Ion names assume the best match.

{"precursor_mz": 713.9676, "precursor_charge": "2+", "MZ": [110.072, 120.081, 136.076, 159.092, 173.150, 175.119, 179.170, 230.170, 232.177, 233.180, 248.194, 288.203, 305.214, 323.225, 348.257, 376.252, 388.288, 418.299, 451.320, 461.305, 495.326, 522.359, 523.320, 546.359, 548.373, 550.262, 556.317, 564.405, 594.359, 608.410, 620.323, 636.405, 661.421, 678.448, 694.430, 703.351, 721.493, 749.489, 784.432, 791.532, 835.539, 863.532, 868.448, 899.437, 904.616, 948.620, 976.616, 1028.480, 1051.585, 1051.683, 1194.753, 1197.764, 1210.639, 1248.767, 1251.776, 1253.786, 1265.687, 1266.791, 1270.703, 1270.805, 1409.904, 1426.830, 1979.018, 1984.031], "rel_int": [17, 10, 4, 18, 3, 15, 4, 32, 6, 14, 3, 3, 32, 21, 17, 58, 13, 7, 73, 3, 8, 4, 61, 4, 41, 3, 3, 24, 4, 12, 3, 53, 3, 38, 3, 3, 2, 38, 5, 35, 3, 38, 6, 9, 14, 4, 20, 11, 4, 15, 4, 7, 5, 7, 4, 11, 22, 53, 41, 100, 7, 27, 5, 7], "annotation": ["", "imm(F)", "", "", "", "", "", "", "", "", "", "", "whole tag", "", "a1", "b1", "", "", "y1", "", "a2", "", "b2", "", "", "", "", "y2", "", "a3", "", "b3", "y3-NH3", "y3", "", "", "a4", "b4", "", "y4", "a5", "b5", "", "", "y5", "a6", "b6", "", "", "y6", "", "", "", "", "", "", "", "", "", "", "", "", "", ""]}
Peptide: [TMTpro]-AFILNLK[TMTpro]
Match probability: 99%
Not ruled out: none in contention
Modified residues: a TMTpro tag on the N-terminus and a TMTpro tag on K7 | Precursor mass error: +0.1 ppm | Explained intensity: 50% | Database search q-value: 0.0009 | Taxon: Python bivittatus | Neutral mass: 1425.921 Da | Order not shown by the fragments: none

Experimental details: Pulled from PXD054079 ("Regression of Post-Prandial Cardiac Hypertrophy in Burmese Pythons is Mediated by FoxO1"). This one is from Python bivittatus. Recorded for this sample: material: heart ventricle tissue; mixed: pooled feeding timepoints (TMT multiplex). The digestion used trypsin. MS instrument: Q Exactive HF-X. Note that fragments of known charge are reported as if singly charged.